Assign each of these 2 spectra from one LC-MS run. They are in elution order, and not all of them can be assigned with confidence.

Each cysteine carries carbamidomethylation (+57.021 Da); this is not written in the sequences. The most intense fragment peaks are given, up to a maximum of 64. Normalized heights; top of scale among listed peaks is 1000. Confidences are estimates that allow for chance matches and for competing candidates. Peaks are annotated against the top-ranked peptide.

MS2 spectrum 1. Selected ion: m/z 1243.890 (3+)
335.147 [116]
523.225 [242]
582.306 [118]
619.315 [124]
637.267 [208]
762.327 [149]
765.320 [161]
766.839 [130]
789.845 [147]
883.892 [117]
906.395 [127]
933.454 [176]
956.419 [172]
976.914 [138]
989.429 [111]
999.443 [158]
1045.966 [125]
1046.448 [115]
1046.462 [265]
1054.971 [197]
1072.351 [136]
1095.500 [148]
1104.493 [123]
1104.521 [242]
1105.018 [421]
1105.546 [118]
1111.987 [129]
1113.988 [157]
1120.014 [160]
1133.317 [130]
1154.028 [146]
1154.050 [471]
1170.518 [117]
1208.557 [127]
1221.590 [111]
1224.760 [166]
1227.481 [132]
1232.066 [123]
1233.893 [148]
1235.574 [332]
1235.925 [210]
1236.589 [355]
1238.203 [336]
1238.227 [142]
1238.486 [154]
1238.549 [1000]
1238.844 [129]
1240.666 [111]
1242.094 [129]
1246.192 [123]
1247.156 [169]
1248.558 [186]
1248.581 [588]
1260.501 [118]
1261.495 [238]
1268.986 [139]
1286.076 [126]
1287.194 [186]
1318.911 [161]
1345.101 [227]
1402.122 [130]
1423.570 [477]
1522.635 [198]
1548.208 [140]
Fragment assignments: y2 335.147, y4 523.225, y5 637.267, y6 765.320, y9 1260.501, y10 1423.570, y11 1522.635, b14++ 789.845, b16++ 883.892, b20++ 1054.971, b21++ 1104.493, b22++ 1154.050, b23++ 1235.574, y20-NH3++ 1154.028, b19-H2O++ 989.429, b20-H2O++ 1045.966, b21-H2O++ 1095.500, p-NH3+++ 1238.203, b20-H2O++ 13C 1046.462
Candidate: MYFLTAHHCGMGTASTAASIVVYW[Dioxidation]NYQNSTCR
Estimated confidence: 0.40
Measured neutral mass: 3728.648 Da

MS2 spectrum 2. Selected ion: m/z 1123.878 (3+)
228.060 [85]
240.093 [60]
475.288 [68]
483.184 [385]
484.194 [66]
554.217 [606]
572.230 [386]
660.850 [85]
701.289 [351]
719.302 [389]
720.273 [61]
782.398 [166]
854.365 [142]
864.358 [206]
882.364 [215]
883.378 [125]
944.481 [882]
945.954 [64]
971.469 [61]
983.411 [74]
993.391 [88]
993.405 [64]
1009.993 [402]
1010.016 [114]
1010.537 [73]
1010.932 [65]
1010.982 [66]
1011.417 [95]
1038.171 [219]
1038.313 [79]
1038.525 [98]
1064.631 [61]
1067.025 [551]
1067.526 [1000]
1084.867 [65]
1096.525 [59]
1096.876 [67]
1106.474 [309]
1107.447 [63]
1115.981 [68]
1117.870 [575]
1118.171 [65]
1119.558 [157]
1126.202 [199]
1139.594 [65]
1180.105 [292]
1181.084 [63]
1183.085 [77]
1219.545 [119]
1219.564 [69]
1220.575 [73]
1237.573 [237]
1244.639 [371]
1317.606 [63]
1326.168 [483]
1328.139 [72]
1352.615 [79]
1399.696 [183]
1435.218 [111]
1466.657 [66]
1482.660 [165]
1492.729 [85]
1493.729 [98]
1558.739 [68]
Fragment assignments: y4 475.288, y11++ 660.850, y13++ 782.398, y16++ 944.481, y17++ 1009.993, y18++ 1067.025, y20++ 1180.105, y21++ 1244.639, y22++ 1326.168, y23++ 1399.696, y24++ 1435.218, y25++ 1492.729, y26+++ 1038.171, b5 572.230, b6 719.302, b7 882.364, b8 1011.417, b10 1237.573, b12 1482.660, b4-H2O 483.184, b5-H2O 554.217, b6-H2O 701.289, b7-H2O 864.358, b8-H2O 993.391, b9-H2O 1106.474, b10-H2O 1219.564, a7 854.365, a8 983.411, p-H2O+++ 1117.870, y18++ 13C 1067.526, b10-H2O 13C 1220.575
Candidate: EQQN[Deamidated]AFYEILNMPNLNEEQRN[Deamidated]GFIQSLK
Estimated confidence: 0.50
Close rivals: EQQ[Deamidated]NAFYEILNMPNLNEEQRN[Deamidated]GFIQSLK (prob. 0.15); EQ[Deamidated]QNAFYEILNMPNLNEEQRN[Deamidated]GFIQSLK (prob. 0.10); EQQN[Deamidated]AFYEILNMPNLNEEQ[Deamidated]RNGFIQSLK (prob. 0.05)
Measured neutral mass: 3368.612 Da

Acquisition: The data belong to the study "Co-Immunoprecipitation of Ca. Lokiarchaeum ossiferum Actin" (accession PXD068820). The biological source of the sample is Candidatus Lokiarchaeum ossiferum. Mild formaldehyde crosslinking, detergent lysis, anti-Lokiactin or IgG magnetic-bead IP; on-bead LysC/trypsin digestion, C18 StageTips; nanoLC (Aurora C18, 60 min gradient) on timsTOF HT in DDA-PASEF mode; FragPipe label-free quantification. Sample details: material: formaldehyde-crosslinked cell lysate; treatment: anti-Lokiactin antibody pull-down; extract: immunoprecipitation, on-bead digest. Digest: trypsin. The instrument was timsTOF HT.